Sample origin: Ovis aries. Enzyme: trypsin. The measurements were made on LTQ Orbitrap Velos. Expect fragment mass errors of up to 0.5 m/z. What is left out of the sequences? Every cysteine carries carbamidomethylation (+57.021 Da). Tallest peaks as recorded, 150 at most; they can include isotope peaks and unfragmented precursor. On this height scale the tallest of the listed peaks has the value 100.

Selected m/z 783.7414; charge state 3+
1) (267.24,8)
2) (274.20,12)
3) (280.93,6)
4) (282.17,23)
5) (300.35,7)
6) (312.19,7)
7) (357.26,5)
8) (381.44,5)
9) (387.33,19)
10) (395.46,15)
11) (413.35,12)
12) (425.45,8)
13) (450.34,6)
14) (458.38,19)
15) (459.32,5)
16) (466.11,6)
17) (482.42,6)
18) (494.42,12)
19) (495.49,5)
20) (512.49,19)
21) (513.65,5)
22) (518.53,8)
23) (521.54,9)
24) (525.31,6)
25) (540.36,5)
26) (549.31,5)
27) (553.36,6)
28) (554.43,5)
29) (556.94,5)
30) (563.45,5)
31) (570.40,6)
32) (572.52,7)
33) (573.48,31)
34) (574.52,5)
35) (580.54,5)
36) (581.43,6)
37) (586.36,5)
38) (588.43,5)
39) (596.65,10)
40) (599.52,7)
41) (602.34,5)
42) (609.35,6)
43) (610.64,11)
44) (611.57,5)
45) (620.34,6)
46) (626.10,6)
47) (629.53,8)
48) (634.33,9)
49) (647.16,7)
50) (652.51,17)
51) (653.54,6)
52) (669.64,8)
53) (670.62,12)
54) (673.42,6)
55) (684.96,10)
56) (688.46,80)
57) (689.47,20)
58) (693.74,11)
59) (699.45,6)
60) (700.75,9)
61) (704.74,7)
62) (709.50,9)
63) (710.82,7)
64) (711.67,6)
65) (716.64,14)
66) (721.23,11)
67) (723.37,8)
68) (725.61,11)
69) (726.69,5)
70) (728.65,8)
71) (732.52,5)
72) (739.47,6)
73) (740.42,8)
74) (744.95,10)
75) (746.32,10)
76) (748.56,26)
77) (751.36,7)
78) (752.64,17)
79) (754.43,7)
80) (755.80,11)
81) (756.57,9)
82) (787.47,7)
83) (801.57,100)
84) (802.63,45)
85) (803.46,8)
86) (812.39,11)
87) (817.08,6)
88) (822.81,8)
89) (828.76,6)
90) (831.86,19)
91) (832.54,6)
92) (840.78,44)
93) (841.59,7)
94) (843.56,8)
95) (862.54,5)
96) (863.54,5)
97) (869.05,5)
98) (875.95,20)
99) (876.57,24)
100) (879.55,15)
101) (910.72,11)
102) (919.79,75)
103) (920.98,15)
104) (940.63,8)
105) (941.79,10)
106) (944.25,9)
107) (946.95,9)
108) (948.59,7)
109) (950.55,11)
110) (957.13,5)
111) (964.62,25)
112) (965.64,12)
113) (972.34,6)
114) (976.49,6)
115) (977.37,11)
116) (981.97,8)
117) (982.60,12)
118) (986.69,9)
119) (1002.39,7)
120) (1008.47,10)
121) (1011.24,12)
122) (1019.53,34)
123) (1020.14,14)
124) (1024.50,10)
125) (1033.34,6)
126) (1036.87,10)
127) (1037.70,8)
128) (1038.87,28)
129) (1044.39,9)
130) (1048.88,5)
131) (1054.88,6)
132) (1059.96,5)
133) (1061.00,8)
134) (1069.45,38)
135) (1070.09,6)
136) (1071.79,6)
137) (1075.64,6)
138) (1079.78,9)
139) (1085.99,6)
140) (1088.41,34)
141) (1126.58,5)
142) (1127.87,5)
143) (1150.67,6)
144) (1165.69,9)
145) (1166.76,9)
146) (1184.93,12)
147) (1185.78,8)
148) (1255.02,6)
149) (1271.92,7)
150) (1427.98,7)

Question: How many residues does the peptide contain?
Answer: Residue count: 22.

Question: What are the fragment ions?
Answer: 274.20 is y2, 387.33 is y3, 458.38 is y4, 573.48 is y5, 688.46 is y6, 801.57 is y7, 964.62 is y8, 1165.69 is y10, 840.78 is y15++, 875.95 is y16++, 919.79 is y17++, 1019.53 is y19++, 1069.45 is y20++, 512.49 is b5, 599.52 is b6, 940.63 is b10, 693.74 is b14++, 1038.87 is b20++, 1088.41 is b21++, 494.42 is b5-H2O, 581.43 is b6-H2O, 652.51 is b7-H2O, 709.50 is b8-H2O, 1166.76 is b12-H2O, 459.32 is y4 M+1, 495.49 is b5-H2O M+1, 513.65 is b5 M+1, 574.52 is y5 M+1, 653.54 is b7-H2O M+1, 689.47 is y6 M+1, 802.63 is y7 M+1, 965.64 is y8 M+1

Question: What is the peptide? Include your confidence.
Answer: VLVSLSAGGRDESNYLDDALVR - very strong

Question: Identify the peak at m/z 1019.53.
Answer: Ion y19++ is the peak at m/z 1019.53: the last 19 residues (SLSAGGRDESNYLDDALVR), charge 2+.